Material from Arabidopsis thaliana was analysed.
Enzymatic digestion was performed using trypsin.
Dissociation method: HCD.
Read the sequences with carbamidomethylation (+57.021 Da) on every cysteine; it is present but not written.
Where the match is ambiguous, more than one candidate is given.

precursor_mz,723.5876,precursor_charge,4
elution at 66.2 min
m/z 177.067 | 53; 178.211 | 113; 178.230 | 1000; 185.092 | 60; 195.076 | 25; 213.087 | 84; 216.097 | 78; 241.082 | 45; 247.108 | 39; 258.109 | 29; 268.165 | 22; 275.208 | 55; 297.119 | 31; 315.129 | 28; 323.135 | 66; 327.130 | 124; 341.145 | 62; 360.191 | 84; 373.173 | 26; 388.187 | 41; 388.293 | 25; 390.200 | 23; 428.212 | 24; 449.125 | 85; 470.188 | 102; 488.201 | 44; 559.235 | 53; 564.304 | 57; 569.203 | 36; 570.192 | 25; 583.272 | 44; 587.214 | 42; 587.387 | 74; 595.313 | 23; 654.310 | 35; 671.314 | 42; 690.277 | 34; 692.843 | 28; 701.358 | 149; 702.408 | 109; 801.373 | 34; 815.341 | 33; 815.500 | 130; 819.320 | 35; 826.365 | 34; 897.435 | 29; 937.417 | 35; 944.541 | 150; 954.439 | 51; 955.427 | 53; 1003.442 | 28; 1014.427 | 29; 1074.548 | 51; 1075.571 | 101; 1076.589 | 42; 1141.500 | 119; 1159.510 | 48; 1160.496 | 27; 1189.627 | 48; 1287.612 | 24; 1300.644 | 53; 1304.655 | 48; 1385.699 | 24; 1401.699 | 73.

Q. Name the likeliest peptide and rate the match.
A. ETQELAKDEDMAEPDNMEIDAQIKK (0.99)

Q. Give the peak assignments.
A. 213.087 b2-H2O; 275.208 y2; 315.129 int. DAQ; 327.130 int. PDN; 341.145 b3-H2O; 373.173 int. KDE; 388.293 y3; 428.212 int. IDAQ; 470.188 b4-H2O; 488.201 b4; 583.272 b5-H2O; 587.214 int. PDNME; 587.387 y5; 595.313 y10^2; 654.310 b6-H2O; 692.843 y12-NH3^2; 701.358 y12^2; 702.408 y6; 815.500 y7; 897.435 b8-H2O; 944.541 y8; 1075.571 y9; 1141.500 b10-H2O; 1159.510 b10; 1189.627 y10; 1287.612 y11-NH3; 1304.655 y11; 1401.699 y12

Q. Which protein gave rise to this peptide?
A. DEK domain-containing chromatin-associated protein 3 (DEK3, Q9SUA1), residues 36 to 60; the same sequence is also encoded elsewhere (other genes: 3).

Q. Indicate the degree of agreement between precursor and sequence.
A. Computed m/z 723.5876, giving 0.0 ppm error.